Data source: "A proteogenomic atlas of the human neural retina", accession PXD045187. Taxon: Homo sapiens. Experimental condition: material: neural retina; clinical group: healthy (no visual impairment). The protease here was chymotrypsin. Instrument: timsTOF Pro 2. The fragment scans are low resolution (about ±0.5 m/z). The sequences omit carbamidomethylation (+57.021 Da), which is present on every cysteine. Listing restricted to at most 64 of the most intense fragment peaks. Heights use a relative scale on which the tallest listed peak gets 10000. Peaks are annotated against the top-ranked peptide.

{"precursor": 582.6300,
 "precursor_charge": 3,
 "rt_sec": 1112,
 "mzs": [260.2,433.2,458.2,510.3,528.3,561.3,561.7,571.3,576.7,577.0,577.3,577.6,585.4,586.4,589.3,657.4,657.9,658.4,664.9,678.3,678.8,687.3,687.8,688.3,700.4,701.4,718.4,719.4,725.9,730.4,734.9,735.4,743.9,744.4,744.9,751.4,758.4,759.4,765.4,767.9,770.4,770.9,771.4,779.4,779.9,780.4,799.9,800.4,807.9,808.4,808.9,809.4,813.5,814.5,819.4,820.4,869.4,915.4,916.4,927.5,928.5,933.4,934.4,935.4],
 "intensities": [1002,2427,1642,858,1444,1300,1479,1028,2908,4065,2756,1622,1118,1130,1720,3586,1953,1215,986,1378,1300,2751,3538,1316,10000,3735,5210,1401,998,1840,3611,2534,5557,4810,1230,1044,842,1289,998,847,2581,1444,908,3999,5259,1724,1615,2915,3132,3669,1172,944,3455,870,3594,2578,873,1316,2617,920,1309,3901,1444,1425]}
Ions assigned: 433.2: y4+ | 589.3: y5+ | 718.4: y6+ | 819.4: y7+ | 933.4: y8+ | 528.3: b5+ | 585.4: b6+ | 700.4: b7+ | 813.5: b8+ | 927.5: b9+ | 657.4: b12++ | 734.9: b14++ | 807.9: b15++ | 571.3: y5-H2O+ | 510.3: b5-H2O+ | 577.0: parent-H2O+++ | 701.4: b7+ 13C | 719.4: y6+ 13C | 814.5: b8+ 13C | 934.4: y8+ 13C
Ranked matches:
- KQATVGDINTERPGM[Oxidation]L [98%]
Mods: oxidation on M15
Formula: C72H124N22O26S
Error: -5.5 ppm
Backbone bonds with an ion: 10 of 15
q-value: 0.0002
Source protein: Acyl-CoA-binding protein (DBI, P07108)
Position in protein: 33-48
Organism: Homo sapiens
Observed mass: 1744.868 Da
Order taken from the database: K1-V5, P13-G14